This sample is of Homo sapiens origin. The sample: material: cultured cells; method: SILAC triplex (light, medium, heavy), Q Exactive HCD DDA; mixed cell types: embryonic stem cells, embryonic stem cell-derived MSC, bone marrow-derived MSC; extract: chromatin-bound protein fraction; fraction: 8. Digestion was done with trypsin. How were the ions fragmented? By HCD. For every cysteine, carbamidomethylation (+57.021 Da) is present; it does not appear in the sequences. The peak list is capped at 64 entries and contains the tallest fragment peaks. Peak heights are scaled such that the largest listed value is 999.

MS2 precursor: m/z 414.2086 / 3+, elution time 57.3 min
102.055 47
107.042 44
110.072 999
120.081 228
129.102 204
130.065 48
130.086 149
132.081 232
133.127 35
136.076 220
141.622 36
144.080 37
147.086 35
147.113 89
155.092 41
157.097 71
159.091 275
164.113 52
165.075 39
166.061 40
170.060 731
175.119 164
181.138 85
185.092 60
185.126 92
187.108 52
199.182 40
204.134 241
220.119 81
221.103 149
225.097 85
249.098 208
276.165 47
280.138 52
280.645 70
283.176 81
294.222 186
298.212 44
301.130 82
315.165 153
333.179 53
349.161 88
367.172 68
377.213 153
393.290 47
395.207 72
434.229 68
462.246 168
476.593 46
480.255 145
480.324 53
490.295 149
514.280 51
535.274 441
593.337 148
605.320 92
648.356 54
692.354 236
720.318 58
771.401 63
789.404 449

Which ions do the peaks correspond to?
175.119 y1+; 276.165 y2+; 377.213 y3+; 490.295 y4+; 605.320 y5+; 692.354 y6+; 789.404 y7+; 395.207 y7++; 771.401 y7-H2O+; 110.072 imm. H; 159.091 imm. W

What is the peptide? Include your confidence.
WQHPSDLTTR
Probability correct: 99%

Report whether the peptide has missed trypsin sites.
No.

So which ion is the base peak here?
m/z 110.072 represents imm. H, namely the immonium ion of histidine.

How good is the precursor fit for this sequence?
+3.5 ppm, based on a calculated m/z of 414.2072.

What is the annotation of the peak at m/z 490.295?
m/z 490.295: y4+, the last 4 residues (LTTR), charge 1+.